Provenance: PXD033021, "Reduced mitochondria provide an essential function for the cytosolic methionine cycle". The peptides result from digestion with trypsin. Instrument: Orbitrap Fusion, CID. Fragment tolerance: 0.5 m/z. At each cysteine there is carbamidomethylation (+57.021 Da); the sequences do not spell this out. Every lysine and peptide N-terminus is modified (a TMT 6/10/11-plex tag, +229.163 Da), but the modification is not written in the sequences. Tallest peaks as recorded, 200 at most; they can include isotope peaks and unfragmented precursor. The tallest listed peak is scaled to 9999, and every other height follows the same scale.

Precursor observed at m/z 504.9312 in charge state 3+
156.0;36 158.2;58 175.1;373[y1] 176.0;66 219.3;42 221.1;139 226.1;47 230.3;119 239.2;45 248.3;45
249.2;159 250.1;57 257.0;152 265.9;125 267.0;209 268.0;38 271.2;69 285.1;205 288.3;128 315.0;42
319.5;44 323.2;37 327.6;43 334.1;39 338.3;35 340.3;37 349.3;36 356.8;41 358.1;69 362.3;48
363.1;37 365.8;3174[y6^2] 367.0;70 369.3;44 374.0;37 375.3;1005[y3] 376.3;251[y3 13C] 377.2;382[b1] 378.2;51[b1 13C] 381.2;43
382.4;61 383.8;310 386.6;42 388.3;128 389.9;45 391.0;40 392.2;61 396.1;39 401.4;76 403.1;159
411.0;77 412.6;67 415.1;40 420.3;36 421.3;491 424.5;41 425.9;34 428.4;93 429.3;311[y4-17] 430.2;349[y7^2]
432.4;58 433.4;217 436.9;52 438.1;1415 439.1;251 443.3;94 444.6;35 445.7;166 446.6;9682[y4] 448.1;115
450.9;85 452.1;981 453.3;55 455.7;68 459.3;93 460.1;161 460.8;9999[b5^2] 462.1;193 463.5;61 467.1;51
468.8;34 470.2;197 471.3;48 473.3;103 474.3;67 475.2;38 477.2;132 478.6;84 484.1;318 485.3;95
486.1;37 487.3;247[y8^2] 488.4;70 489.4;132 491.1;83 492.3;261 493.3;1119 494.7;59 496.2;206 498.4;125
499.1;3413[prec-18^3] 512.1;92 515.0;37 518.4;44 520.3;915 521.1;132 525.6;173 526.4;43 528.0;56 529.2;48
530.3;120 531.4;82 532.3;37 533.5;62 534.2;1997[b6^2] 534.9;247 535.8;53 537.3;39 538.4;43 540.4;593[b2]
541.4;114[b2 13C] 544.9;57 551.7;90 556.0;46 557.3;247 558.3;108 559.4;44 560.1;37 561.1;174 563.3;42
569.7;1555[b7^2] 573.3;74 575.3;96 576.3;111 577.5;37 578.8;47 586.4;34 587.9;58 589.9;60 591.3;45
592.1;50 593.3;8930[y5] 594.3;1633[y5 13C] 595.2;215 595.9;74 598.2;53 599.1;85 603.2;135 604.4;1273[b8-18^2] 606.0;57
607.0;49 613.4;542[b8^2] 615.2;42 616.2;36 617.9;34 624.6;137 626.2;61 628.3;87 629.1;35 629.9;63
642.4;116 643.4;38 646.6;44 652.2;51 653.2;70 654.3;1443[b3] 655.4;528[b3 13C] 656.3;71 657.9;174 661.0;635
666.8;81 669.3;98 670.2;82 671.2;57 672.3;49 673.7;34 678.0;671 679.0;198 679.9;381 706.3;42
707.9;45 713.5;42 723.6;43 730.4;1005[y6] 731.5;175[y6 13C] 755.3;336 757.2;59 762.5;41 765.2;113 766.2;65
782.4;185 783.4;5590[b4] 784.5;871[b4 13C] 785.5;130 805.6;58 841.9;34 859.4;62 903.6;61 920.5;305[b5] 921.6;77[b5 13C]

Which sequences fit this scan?
FYNEHFASIR
Certainty: firm, 99%

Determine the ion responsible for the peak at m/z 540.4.
The peak at m/z 540.4 is b2: the first 2 residues (FY), charge 1+.

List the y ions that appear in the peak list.
y1, y3, y4, y5, y6, y7 and y8.

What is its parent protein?
MIP plasma membrane transporter (PAPYR_6972, A0ABQ8UE09), residues 31 to 40.